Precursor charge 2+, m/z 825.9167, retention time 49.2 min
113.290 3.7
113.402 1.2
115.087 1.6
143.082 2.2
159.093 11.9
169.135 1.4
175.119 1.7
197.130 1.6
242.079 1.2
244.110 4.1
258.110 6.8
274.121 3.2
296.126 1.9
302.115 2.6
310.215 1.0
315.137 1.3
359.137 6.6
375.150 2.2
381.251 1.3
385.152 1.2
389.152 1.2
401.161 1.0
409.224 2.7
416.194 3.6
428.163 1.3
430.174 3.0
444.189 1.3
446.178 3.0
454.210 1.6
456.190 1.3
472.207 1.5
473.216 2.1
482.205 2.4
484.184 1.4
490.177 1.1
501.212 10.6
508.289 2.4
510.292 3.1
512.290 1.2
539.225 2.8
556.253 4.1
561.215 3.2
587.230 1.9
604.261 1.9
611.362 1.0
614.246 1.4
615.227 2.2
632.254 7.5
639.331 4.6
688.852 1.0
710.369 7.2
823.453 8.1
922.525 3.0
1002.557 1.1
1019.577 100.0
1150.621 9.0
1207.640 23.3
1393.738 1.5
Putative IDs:
1. AADWGMPVLAMVYAR (firm)
Modified residues: none | Formula: C75H115N19O19S2 | Matched intensity: 86% | Bond coverage: 12 of 14 | Protein: 2-amino-3,7-dideoxy-D-threo-hept-6-ulosonate synthase (C3Y92_17720, A0A4P6HNZ3)
Fragment assignments:
a2 115.087
b2 143.082
Imm-W 159.093
internal-PV-28 169.135
y1 175.119
internal-PV 197.130
internal-WG 244.110
b3 258.110
internal-DW-28 274.121
internal-DW 302.115
internal-PVL 310.215
internal-DWG 359.137
internal-WGM 375.150
internal-PVLA 381.251
y3 409.224
a4 416.194
internal-ADWG 430.174
b4 444.189
internal-WGMP 472.207
a5 473.216
internal-DWGM 490.177
b5 501.212
y4 508.289
y9(2+) 510.292
internal-PVLAM 512.290
a6 604.261
internal-PVLAMV 611.362
b6-18 614.246
b6 632.254
y5 639.331
y12-17(2+) 688.852
y6 710.369
y7 823.453
y8 922.525
y9-17 1002.557
y9 1019.577
y10 1150.621
y11 1207.640

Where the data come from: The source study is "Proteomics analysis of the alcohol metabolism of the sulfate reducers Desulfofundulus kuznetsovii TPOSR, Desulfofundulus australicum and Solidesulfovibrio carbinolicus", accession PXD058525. Recorded for this sample: material: cells; genotype: wild type; treatment: electron donor: methanol; dose: 20 mM; medium: sulfate basal medium with cobalt and vitamin B12; time: mid-exponential phase. Digest: trypsin. Acquisition: HCD on Orbitrap Exploris 480.